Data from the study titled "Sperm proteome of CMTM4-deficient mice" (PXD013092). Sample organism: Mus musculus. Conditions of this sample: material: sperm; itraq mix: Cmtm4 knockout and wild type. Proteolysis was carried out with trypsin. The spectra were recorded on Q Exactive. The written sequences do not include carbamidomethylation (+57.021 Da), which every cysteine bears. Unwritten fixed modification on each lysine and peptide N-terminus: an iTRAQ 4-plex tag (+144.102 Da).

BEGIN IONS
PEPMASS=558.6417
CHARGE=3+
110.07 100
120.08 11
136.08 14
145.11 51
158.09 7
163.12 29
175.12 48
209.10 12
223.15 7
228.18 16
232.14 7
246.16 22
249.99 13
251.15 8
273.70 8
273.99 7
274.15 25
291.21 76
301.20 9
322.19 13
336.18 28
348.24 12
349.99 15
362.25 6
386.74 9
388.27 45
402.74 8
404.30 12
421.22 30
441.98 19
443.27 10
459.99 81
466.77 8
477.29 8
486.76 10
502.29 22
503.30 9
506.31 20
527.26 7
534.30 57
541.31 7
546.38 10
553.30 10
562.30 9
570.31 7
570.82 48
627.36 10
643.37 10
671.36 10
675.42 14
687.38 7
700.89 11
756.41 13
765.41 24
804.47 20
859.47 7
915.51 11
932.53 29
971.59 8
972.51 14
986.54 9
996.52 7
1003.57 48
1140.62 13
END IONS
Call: EFLHAQEEVKR
Assignment confidence: 90%
Not ruled out: -
Modified residues: only the fixed ones
Calculated monoisotopic mass: 1672.9140 Da
Precursor error: -6.4 ppm
Cleavages seen: 9 of 10
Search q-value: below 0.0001
Observed mass: 1672.903 Da
Fragment annotation: 110.07 [imm H], 120.08 [imm F], 145.11 [intact tag], 158.09 [y1-NH3], 175.12 [y1], 209.10 [int HA], 223.15 [int LH-CO], 246.16 [a1], 251.15 [int LH], 273.70 [y3(2+)], 274.15 [b1], 322.19 [int LHA], 336.18 [b4(2+)], 402.74 [y5(2+)], 421.22 [b2], 466.77 [y6(2+)], 502.29 [y7(2+)], 506.31 [a3], 534.30 [b3], 546.38 [y3], 562.30 [y8-NH3(2+)], 570.82 [y8(2+)], 627.36 [y9(2+)], 643.37 [a4], 671.36 [b4], 675.42 [y4], 700.89 [y10(2+)], 804.47 [y5], 915.51 [y6-NH3], 932.53 [y6], 986.54 [y7-NH3], 1003.57 [y7], 1140.62 [y8]